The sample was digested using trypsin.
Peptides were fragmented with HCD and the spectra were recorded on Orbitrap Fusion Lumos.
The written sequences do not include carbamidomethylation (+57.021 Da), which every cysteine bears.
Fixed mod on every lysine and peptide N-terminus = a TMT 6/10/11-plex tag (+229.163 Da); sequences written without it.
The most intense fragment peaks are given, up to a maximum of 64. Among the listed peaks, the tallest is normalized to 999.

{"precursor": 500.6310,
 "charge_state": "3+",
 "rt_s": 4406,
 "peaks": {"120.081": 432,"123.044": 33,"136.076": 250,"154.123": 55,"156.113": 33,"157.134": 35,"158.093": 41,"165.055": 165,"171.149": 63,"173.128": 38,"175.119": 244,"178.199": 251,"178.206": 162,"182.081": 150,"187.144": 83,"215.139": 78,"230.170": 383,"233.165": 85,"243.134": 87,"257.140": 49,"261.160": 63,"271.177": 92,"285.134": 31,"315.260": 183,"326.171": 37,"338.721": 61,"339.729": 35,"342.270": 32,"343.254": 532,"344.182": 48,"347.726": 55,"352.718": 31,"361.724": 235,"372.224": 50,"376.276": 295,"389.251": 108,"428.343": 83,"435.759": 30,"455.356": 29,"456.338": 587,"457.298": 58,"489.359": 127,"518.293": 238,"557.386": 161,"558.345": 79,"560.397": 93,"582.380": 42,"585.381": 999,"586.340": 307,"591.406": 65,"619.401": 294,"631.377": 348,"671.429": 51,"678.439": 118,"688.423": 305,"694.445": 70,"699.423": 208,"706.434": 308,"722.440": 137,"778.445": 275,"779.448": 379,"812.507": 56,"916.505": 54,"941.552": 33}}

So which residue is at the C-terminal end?
Arginine (R)

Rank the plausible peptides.
ILEHFLETIR (firm, 99%)

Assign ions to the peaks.
120.081 is Imm-F, 158.093 is y1-NH3, 175.119 is y1, 187.144 is int TI-CO, 215.139 is int TI, 230.170 is intact tag, 233.165 is int FL-CO, 243.134 is int LE, 257.140 is int HF-CO, 261.160 is int FL, 271.177 is y2-NH3, 285.134 is int HF, 315.260 is a1, 326.171 is int LET-H2O, 343.254 is b1, 344.182 is int LET, 352.718 is b4-H2O(2+), 361.724 is b4(2+), 372.224 is y3-NH3, 389.251 is y3, 428.343 is a2, 456.338 is b2, 518.293 is y4, 557.386 is a3, 585.381 is b3, 631.377 is y5, 694.445 is a4, 722.440 is b4, 778.445 is y6